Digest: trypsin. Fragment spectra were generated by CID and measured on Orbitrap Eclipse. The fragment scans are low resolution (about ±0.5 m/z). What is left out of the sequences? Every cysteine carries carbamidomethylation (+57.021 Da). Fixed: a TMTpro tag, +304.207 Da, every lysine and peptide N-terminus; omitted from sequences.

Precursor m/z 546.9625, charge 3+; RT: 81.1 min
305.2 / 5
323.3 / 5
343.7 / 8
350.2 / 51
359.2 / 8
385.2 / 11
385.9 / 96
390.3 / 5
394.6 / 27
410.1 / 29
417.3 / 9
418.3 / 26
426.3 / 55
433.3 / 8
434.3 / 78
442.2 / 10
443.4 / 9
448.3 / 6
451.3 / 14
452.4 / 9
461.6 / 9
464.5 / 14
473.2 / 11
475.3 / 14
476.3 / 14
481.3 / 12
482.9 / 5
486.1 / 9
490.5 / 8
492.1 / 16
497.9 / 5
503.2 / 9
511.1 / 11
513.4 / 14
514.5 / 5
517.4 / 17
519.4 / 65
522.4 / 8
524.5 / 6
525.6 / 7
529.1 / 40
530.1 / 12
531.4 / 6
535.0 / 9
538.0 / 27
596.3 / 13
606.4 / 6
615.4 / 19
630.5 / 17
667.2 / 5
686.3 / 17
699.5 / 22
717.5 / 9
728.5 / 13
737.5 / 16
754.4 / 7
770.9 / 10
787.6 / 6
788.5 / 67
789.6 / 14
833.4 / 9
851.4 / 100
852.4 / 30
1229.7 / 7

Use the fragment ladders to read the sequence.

For the precursor at m/z 546.9625 in charge state 3+, the neutral mass is 1637.866 Da.

y ions, from the C-terminus, starting at water plus a proton (19.018):
y? 410.1: +391.1 = an unresolved gap
y? 481.3: +71.2 = A
y? 596.3: +115.0 = D
y? 667.2: +70.9 = A
y? 754.4: +87.2 = S
y? 851.4: +97.0 = P
Beyond the last y ion, up to the whole peptide (MH+): 787.5 = an unresolved gap

We read the b series from the N-terminus, starting from a proton (1.007):
b2 517.4: +516.4 = a gap, perhaps D + P, or L/I + V, after taking off the terminal +304.21
b3 630.5: +113.1 = L/I
b4 717.5: +87.0 = S
b5 788.5: +71.0 = A
b? 1229.7: +441.2 = an unresolved gap
From: last b ion; to: whole peptide (MH+ - H2O); difference: 391.2 = an unresolved gap

These steps get as far as [516.4 Da]LSAPSADA[391.1 Da], leaving the gaps open. L = Leu or Ile.

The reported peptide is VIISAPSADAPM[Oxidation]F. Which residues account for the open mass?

Gap 516.4 -> [TMTpro]-VI (516.360)
Gap 391.1 -> PM[Oxidation]F (391.157)
Its calculated mass is 1637.866 Da, and the precursor gives 1637.866.

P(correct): 90%
Lower-ranked matches: VIISAPSADAP[Oxidation]MF - 5%
Matched peaks under the best match: {"851.4": "y8", "434.3": "b6-H2O++", "788.5": "b5", "852.4": "y8 iso1", "410.1": "y3", "699.5": "b4-H2O", "615.4": "b10++", "517.4": "b2", "630.5": "b3", "737.5": "b12++", "513.4": "b8-H2O++", "789.6": "b5 iso1", "728.5": "b12-H2O++", "596.3": "y5", "481.3": "y4", "717.5": "b4", "833.4": "y8-H2O", "522.4": "b8++", "1229.7": "b10", "754.4": "y7", "606.4": "b10-H2O++", "667.2": "y6"}